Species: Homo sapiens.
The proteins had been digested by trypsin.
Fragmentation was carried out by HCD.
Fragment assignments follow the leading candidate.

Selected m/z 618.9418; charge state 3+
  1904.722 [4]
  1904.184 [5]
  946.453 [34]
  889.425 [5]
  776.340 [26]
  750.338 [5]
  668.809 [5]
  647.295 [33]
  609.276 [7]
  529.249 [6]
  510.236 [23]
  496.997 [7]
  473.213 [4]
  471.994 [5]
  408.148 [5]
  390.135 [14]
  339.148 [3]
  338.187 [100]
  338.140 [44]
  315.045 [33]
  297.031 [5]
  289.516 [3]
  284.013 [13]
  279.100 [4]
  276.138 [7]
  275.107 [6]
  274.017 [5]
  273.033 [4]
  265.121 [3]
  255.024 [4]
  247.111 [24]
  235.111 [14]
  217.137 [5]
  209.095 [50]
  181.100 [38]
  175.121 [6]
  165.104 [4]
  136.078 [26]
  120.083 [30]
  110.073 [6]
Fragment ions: y1 175.121 | y2 338.187 | y4 510.236 | y5 647.295 | y6 776.340 | y7 889.425 | y8 946.453 | y11++ 668.809 | y12++ 750.338 | y4-NH3++ 247.111 | y9-NH3++ 529.249 | b2-H2O 209.095 | b3-H2O 338.140 | FQ internal 276.138 | YD internal 279.100 | EYD-H2O internal 390.135 | EYD internal 408.148 | imm(H) 110.073 | imm(F) 120.083 | imm(Y) 136.078
Candidates:
  EPEYDFQGLEHGDYR (confident, 99%)
Modifications: none | Protein: Tigger transposable element-derived protein 7 (TIGD7, Q6NT04) | Taxon: Homo sapiens | Measured neutral mass: 1853.804 Da | Order not fixed by the main ion series: E1-E3, D5-Q7, G12-D13